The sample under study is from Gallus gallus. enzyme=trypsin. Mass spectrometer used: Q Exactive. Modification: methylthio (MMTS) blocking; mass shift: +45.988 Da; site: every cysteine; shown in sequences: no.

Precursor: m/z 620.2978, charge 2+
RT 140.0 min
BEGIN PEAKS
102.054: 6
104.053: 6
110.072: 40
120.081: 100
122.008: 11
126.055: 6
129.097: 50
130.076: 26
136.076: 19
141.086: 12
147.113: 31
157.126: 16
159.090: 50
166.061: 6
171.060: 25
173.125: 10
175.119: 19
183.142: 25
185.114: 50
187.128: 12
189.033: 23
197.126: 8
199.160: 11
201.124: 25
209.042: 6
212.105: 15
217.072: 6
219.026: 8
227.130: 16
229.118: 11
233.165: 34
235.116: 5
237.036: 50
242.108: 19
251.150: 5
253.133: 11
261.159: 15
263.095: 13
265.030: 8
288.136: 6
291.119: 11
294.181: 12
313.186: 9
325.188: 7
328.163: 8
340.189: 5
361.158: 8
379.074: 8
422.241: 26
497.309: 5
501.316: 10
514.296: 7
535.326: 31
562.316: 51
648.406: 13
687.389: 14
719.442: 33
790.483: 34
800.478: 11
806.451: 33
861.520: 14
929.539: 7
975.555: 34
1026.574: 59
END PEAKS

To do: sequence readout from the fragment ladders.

Given a precursor m/z of 620.2978 and a charge of 2+, the neutral mass equals 1238.581 Da.

Starting from water plus a proton (19.018), the y series reads from the C-terminus:
y1 147.113: +128.095 = K
y2 294.181: +147.068 = F
y? 422.241: +128.060 = a gap that fits Q, or A + G (order open)
y? 535.326: +113.085 = L/I
y? 648.406: +113.080 = L/I
y? 719.442: +71.036 = A
y? 790.483: +71.041 = A
y? 861.520: +71.037 = A
y? 975.555: +114.035 = possibly N, or G + G
Spacing between the final y ion and MH+: 264.03 = a gap that fits C(+45.99) + D (order open)

With a proton (1.007) as the starting point, the b ladder from the N-terminus reads:
b2 265.030: +264.023 = a gap that fits C(+45.99) + D (order open)
b? 379.074: +114.044 = possibly N, or G + G

Putting the steps together: [264.023 Da][114.044 Da]AAALL[128.060 Da]FK. This is not a full sequence. Any L could be I.

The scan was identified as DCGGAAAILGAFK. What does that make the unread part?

DC[Methylthio] weighs 264.024, for the gap of 264.023.
GG weighs 114.043, for the gap of 114.044.
GA weighs 128.059, for the gap of 128.060.
The whole peptide comes to 1238.579 Da, against 1238.581 measured.

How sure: 99%
Peak labels: 120.08 [Imm-F], 237.04 [a2], 975.56 [y11], 790.48 [y8], 719.44 [y7], 147.11 [y1], 535.33 [y5], 422.24 [y4], 861.52 [y9], 648.41 [y6], 294.18 [y2], 265.03 [b2], 379.07 [b4]